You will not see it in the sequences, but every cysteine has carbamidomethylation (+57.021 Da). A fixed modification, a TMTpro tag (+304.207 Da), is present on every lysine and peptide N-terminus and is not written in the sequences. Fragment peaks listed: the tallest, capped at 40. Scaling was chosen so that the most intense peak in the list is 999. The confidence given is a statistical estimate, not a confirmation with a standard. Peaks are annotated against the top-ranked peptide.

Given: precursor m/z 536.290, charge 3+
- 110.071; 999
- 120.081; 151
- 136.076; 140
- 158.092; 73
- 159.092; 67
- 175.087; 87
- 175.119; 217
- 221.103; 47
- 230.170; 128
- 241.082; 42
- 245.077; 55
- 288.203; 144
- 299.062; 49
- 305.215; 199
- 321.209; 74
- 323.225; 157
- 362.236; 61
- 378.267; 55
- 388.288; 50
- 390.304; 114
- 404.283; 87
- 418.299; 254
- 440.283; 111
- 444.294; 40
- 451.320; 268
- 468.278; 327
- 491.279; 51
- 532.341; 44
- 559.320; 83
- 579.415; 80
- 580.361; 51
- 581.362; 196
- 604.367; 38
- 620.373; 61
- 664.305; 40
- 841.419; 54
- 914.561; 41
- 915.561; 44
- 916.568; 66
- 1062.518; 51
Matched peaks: 158.092 is y1-NH3, 175.119 is y1, 305.215 is cleaved tag, 404.283 is b1, 444.294 is y4, 532.341 is b2, 559.320 is y5
Best hit: VQENCIDLVGR [very likely, 90%]
PTMs: only the fixed ones; Elemental formula: C61[13C]7H116N18[15N]2O22S; Matched intensity: 15%; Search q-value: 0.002; Protein's organism: Homo sapiens

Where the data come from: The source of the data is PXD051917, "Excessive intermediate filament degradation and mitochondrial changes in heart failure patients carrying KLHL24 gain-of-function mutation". organism=Homo sapiens. Digestion was done with trypsin. MS instrument: Orbitrap Exploris 480 | fragmentation: HCD.